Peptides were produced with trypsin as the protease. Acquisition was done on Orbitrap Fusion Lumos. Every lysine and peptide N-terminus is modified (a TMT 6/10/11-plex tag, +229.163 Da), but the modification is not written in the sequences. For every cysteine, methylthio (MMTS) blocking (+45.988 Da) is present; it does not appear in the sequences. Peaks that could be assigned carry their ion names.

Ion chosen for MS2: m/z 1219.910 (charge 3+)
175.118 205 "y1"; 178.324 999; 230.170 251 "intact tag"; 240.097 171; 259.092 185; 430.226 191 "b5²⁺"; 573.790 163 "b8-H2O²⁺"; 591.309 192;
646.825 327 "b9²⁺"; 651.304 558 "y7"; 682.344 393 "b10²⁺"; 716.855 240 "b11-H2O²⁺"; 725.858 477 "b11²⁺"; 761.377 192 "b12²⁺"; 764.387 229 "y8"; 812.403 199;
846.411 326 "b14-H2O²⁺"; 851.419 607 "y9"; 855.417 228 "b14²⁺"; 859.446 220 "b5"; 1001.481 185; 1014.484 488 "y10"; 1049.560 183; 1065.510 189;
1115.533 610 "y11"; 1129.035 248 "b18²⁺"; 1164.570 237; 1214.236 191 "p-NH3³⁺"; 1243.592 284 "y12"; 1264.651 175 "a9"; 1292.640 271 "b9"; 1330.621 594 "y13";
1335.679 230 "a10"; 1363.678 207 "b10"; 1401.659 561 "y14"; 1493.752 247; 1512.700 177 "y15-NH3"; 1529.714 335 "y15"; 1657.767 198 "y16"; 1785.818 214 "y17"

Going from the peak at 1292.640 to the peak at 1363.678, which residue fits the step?
Observed 71.038, residue mass 71.037, matched to alanine (A).

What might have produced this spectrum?
1. RQESEAFSQASATSYQQQASQTYSLGASSSSR | 99%

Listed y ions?
y1, y7, y8, y9, y10, y11, y12, y13, y14, y15, y16 and y17.